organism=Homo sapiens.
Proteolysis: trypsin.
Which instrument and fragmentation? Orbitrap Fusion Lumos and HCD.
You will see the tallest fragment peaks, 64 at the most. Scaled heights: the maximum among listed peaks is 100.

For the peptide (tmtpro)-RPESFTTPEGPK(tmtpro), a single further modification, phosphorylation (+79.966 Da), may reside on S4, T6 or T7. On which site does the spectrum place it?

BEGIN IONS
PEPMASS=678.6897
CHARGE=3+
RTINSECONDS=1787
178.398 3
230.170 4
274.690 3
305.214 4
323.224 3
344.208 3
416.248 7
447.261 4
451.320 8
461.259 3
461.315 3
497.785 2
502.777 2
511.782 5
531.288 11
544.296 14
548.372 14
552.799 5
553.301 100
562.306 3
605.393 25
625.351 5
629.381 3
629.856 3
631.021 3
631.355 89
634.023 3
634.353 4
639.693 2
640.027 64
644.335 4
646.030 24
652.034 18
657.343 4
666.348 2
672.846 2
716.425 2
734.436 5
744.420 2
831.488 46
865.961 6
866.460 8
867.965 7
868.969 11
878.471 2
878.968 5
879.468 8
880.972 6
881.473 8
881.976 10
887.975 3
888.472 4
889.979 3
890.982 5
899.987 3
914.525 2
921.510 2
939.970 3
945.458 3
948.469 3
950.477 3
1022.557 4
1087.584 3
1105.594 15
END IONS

So it is T7: (tmtpro)-RPESFTT(ph)PEGPK(tmtpro). The site that agrees with b6(2+) at 511.782 and b6 at 1022.557 is T7 and not T6. The fragment evidence, b5(2+) at 461.259, b6(2+) at 511.782 and b6 at 1022.557, agrees with T7 but not with S4.

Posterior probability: 0.98
Fragment matches: 451.32 y1, 548.37 y2, 274.69 y2(2+), 605.39 y3, 734.44 y4, 831.49 y5, 416.25 y5(2+), 461.32 b1, 344.21 b3(2+), 921.51 b5, 461.26 b5(2+), 1022.56 b6, 511.78 b6(2+), 716.43 y4-H2O, 914.53 y6-H3PO4, 502.78 b6-H2O(2+), 1105.59 b7-H3PO4, 553.30 b7-H3PO4(2+), 666.35 b9-H3PO4(2+), 646.03 prec-H3PO4(3+), 305.21 tag ion